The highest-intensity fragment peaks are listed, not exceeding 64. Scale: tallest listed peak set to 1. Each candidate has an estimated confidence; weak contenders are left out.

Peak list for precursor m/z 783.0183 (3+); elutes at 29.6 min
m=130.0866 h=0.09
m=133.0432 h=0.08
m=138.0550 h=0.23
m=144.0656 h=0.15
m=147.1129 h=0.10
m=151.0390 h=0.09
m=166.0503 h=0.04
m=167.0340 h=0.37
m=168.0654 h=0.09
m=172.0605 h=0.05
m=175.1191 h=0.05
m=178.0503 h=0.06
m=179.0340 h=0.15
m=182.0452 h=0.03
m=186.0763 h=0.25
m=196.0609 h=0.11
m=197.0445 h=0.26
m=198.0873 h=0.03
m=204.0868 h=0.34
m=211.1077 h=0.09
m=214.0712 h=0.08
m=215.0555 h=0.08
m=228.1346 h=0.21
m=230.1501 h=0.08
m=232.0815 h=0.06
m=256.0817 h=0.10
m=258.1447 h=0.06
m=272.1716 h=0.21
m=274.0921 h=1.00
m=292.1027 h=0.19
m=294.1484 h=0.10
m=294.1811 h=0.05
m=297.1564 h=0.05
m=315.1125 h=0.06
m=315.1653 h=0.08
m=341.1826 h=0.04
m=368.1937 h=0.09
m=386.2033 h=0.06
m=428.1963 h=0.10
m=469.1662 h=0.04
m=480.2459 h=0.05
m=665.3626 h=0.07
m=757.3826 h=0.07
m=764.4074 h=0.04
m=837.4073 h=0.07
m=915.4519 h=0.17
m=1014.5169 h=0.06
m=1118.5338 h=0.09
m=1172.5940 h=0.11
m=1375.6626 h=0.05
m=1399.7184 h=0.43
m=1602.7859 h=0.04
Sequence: VQSAVGTGPTTEPR and O-linked sugar of composition HexNAc1Hex1NeuAc2 (+947.323 Da), position not fixed by the fragments
Match confidence: 0.90
Runners-up: none in contention
Labelled peaks:
274.0921	NeuAc-H2O oxonium
1399.7184	Y0
204.0868	HexNAc oxonium
186.0763	HexNAc-H2O oxonium
138.0550	HexNAc fragment oxonium
228.1346	b2
272.1716	y2
292.1027	NeuAc oxonium
915.4519	y9
144.0656	HexNAc fragment oxonium
1172.5940	y12
168.0654	HexNAc-2H2O oxonium
211.1077	b2-NH3
368.1937	b4-H2O
315.1653	b3
757.3826	y7
386.2033	b4
258.1447	internal SAV
1014.5169	y10
175.1191	y1
297.1564	b3-H2O
1602.7859	Y1

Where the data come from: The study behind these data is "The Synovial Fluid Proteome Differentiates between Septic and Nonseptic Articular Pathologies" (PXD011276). This one is from Equus caballus. Conditions of this sample: material: synovial fluid; health: osteoarthritis; extract: ProteoMiner low-abundance protein enrichment, on-bead tryptic digest. enzyme=trypsin. MS instrument: Q Exactive.